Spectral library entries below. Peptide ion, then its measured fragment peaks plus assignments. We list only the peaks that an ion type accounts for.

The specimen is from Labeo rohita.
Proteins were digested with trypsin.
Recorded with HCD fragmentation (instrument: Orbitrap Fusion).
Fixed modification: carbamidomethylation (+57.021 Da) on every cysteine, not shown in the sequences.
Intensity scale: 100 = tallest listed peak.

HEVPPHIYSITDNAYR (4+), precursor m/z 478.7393
110.070=27 [imm H]
136.074=100 [imm Y]
175.117=23 [y_1]
267.107=9 [b_2]
294.178=18 [int(VPP)]
338.180=23 [y_2]
349.171=51 [b_6(2+)]
366.174=9 [b_3]
405.712=20 [b_7(2+)]
409.215=15 [y_3]
487.242=19 [b_8(2+)]
506.231=12 [y_4-NH3]
521.755=43 [b_9-H2O(2+)]
523.257=28 [y_4]
530.761=23 [b_9(2+)]
560.280=11 [b_5]
621.260=10 [y_5-NH3]
638.284=18 [y_5]
722.301=9 [y_6-NH3]
ID confidence: 0.99

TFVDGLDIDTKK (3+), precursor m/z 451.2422
120.080=61 [imm F]
129.101=47 [y_1-H2O]
130.085=15 [y_1-NH3]
147.111=25 [y_1]
187.106=12 [int(VD-CO)]
201.122=38 [int(LD-CO)]
215.101=13 [int(VD)]
221.127=100 [a_2]
229.116=10 [int(LD)]
230.148=11 [int(TK)]
249.121=23 [b_2]
272.122=10 [int(VDG)]
275.205=9 [y_2]
286.137=9 [int(DGL)]
376.253=14 [y_3]
401.163=11 [int(DGLD)]
491.280=21 [y_4]
594.299=27 [b_11-H2O(2+)]
604.362=18 [y_5]
719.387=28 [y_6]
889.490=17 [y_8]
1004.515=25 [y_9]
ID confidence: 0.99

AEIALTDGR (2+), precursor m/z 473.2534
102.054=14 [imm E]
157.132=14 [int(IA-CO)]
173.090=59 [a_2]
175.117=29 [y_1]
185.127=13 [int(IA)]
201.085=75 [b_2]
215.137=14 [int(LT)]
232.138=58 [y_2]
243.132=10 [int(EI)]
314.168=17 [b_3]
347.165=13 [y_3]
385.204=11 [b_4]
448.211=32 [y_4]
561.294=57 [y_5]
632.330=100 [y_6]
745.412=53 [y_7]
ID confidence: 0.99

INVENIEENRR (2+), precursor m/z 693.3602
175.118=71 [y_1]
228.132=100 [b_2]
327.200=28 [b_3]
445.259=27 [y_3]
465.739=52 [y_7(2+)]
574.297=26 [y_4]
579.793=18 [y_9(2+)]
636.815=24 [y_10(2+)]
637.316=26 [y_10(2+) iso1]
684.344=23 [precursor-H2O(2+)]
684.844=56 [precursor-NH3(2+)]
686.319=34 [y_5-NH3]
913.437=37 [y_7-NH3]
1042.479=45 [y_8-NH3]
1141.546=27 [y_9-NH3]
ID confidence: 0.99

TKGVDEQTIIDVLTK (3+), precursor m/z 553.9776
129.101=61 [y_1-H2O]
147.112=22 [y_1]
248.159=27 [y_2]
460.310=18 [y_4]
575.337=42 [y_5]
688.420=100 [y_6]
758.362=20 [b_7]
801.503=35 [y_7]
841.406=23 [b_8-H2O]
859.408=26 [b_8]
902.553=24 [y_8]
ID confidence: 0.99